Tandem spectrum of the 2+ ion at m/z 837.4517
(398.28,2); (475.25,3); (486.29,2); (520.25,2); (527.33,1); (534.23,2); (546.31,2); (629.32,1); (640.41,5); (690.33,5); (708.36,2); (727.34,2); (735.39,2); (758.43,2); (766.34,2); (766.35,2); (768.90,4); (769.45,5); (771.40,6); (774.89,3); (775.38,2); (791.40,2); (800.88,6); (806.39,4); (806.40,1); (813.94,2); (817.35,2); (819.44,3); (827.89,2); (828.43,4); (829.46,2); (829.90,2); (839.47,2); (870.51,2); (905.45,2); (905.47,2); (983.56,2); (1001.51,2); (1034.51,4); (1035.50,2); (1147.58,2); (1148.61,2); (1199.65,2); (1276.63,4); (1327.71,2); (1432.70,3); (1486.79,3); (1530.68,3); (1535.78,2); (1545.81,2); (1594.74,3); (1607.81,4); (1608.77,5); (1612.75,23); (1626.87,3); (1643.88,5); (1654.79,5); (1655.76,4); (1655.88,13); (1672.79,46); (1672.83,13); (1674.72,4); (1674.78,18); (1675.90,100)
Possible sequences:
1) KLGVELETLTDEQAK (90%)
Modifications: none
Formula: C72H124N18O27
Explained intensity: 10%
From protein: Adenosylhomocysteinase (ahcY, A0A3M7TG64)
Residues: 406-420
Neutral mass: 1672.889 Da
Residues whose order the peaks leave open: G3-V4, T8-L9, T10-D11, E12-K15
Marked peaks:
b4	398.28
y4	475.25
b6	640.41
y13-NH3²⁺	708.36
b7	769.45
y8	905.45
b9	983.56
y9	1034.51
y10	1147.58
b11	1199.65
y11	1276.63
y13	1432.70
y14	1545.81

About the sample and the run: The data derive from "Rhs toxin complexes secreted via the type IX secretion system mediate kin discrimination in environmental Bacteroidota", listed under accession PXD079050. The sample under study is from Chryseobacterium nematophagum. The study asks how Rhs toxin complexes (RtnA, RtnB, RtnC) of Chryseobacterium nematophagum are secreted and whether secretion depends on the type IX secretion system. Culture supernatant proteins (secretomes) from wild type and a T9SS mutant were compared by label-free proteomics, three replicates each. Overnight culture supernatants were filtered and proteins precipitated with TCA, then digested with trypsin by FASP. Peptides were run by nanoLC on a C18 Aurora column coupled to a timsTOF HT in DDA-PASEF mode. The sample: material: culture supernatant (secreted proteins); genotype: wild type; time: overnight culture; extract: TCA precipitation. The digest was prepared with trypsin. Analysis was carried out on timsTOF HT.